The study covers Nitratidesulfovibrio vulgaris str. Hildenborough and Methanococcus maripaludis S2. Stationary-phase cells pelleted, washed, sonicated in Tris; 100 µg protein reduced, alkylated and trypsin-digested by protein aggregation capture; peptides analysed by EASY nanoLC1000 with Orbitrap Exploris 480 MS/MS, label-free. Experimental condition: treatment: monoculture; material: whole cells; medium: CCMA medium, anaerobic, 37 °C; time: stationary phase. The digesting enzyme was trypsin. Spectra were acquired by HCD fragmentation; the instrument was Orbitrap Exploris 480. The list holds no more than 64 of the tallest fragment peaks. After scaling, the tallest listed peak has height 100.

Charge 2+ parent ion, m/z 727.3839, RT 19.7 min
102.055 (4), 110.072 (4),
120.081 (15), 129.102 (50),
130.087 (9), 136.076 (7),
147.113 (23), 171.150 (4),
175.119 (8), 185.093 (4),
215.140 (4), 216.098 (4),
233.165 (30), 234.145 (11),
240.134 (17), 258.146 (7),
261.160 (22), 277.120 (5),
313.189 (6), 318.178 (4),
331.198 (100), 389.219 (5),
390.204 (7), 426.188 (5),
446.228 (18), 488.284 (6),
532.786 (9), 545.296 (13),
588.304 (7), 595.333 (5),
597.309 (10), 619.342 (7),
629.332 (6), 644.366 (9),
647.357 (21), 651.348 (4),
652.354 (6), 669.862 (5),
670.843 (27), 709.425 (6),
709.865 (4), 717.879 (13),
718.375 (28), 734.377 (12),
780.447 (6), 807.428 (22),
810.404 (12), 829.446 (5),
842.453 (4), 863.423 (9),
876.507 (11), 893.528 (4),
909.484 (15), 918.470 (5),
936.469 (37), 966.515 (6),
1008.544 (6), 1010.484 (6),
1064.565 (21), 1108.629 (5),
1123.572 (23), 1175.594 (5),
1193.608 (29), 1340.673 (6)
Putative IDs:
1. IFEKEYVVDPSK, leaning, 75%
2. LFEKEYVVDPSK, doubtful, 25%
Mass alone cannot separate the I and L versions.
Peak annotations, taking the likeliest candidate: 331.198 = y3 | 129.102 = y1-H2O | 936.469 = y8 | 233.165 = a2 | 1193.608 = y10 | 718.375 = prec-H2O++ | 670.843 = y11++ | 147.113 = y1 | 1123.572 = b9 | 807.428 = y7 | 261.160 = b2 | 1064.565 = y9 | 446.228 = y4 | 240.134 = internal EK-H2O | 120.081 = imm. F | 545.296 = y5 | 810.404 = b6 | 234.145 = y2 | 597.309 = y10++ | 532.786 = y9++ | 644.366 = y6 | 130.087 = y1-NH3 | 390.204 = b3 | 136.076 = imm. Y | 588.304 = y10-H2O++ | 258.146 = internal EK | 313.189 = y3-H2O | 1008.544 = b8 | 629.332 = b5-H2O | 1340.673 = y11 | 1175.594 = y10-H2O | 277.120 = internal FE | 102.055 = imm. E | 185.093 = internal PS